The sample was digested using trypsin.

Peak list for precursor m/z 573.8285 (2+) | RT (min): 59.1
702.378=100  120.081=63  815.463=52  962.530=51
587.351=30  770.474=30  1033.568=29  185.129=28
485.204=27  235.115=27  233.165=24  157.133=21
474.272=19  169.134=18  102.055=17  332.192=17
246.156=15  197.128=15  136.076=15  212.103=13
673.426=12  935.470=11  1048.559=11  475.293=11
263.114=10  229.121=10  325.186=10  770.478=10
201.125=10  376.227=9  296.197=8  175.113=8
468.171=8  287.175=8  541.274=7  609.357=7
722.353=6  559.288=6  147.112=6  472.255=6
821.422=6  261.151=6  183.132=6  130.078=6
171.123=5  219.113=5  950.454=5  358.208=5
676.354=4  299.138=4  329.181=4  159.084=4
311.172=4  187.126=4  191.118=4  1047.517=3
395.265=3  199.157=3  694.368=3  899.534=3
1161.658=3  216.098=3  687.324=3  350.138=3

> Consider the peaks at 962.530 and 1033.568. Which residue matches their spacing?
The observed gap, 71.038, agrees with the residue mass of alanine (A), 71.037.

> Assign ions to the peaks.
y2 +AR 246.156
y4 +VE 474.272
y5 +L 587.351
y6 +D 702.378
y7 +I 815.463
y8 +F 962.530
y9 +A 1033.568
b2 +LA 185.129
a2 157.133
internal AF-CO 191.118
internal AF 219.113
imm(E) 102.055
imm(F) 120.081

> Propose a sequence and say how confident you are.
LAFIDLVEAR (99%)